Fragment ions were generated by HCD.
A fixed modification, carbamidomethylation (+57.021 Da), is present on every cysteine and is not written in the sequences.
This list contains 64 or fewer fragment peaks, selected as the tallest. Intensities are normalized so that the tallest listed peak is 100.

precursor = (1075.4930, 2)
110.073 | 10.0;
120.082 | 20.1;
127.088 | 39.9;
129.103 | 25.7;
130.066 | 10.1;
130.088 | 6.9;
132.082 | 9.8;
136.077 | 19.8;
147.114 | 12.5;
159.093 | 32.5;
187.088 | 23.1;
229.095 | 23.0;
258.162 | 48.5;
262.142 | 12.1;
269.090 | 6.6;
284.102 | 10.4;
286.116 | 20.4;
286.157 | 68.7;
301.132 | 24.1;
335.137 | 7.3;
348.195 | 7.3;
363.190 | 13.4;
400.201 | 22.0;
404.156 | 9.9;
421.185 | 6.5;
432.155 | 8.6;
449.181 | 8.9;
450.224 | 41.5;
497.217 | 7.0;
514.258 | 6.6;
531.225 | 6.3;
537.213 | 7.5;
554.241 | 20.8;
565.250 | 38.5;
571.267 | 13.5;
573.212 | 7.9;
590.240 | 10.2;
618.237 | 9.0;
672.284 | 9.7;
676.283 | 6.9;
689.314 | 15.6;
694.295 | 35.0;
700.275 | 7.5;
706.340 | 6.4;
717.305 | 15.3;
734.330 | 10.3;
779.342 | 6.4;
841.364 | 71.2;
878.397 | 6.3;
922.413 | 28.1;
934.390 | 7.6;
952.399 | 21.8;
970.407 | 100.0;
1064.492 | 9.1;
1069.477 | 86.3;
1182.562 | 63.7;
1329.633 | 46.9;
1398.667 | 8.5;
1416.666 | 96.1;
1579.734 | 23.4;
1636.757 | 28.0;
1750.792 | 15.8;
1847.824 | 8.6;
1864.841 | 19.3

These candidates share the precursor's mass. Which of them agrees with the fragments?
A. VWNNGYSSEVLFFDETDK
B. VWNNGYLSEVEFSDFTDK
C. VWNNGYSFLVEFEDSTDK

Answer: C (VWNNGYSFLVEFEDSTDK).

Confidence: 99%
Ion assignments: 147.114 (y1+), 262.142 (y2+), 363.190 (y3+), 450.224 (y4+), 565.250 (y5+), 694.295 (y6+), 841.364 (y7+), 970.407 (y8+), 1069.477 (y9+), 1182.562 (y10+), 1329.633 (y11+), 1416.666 (y12+), 1579.734 (y13+), 1636.757 (y14+), 1750.792 (y15+), 1864.841 (y16+), 286.157 (b2+), 400.201 (b3+), 571.267 (b5+), 734.330 (b6+), 129.103 (y1-H2O+), 130.088 (y1-NH3+), 676.283 (y6-H2O+), 952.399 (y8-H2O+), 1847.824 (y16-NH3+), 497.217 (b4-NH3+), 554.241 (b5-NH3+), 717.305 (b6-NH3+), 1064.492 (b9-NH3+), 258.162 (a2+), 706.340 (a6+), 229.095 (internal-NN), 286.116 (internal-NNG), 301.132 (internal-WN), 335.137 (internal-NGY), 348.195 (internal-SFL), 449.181 (internal-NNGY), 120.082 (immonium F), 136.077 (immonium Y), 159.093 (immonium W)